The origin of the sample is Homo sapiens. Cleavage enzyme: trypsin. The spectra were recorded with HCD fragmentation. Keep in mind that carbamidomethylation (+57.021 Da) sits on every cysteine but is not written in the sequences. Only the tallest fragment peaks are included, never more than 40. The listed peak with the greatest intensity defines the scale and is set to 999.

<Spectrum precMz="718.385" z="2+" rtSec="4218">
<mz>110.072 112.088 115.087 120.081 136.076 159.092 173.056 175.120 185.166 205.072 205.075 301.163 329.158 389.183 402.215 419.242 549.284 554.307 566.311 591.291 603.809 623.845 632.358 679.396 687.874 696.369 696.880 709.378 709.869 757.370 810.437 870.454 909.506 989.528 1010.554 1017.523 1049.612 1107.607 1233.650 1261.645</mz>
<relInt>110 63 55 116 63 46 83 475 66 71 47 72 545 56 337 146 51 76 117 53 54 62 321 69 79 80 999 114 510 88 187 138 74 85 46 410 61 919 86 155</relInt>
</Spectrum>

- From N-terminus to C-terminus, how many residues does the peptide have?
  The peptide is 11 residues long.

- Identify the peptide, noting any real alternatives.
  (carb)-ERPTVMLFPFR
Match probability: 99%
Next best: none close

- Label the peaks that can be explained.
  1107.607 (y9); 329.158 (b2); 709.869 (prec-17^2+); 175.120 (y1); 1017.523 (b8); 402.215 (y3-17); 632.358 (y10^2+); 810.437 (y6); 1261.645 (b10); 419.242 (y3); 870.454 (b7); 566.311 (y4); 120.081 (imm F); 709.378 (prec-18^2+); 757.370 (b6); 1233.650 (a10); 989.528 (a8); 173.056 (b1); 554.307 (y9^2+); 909.506 (y7); 301.163 (a2); 679.396 (y5); 112.088 (imm R-17); 623.845 (y10-17^2+); 549.284 (y4-17); 1010.554 (y8)

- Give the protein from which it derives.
  TERF1-interacting nuclear factor 2 (TINF2, Q9BSI4), residues 281 to 291.

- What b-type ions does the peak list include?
  b1, b2, b6, b7, b8 and b10.

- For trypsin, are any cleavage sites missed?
  No missed sites.

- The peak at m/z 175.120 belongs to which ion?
  You are looking at y1 at m/z 175.120, which corresponds to the last residue (R), charge 1+.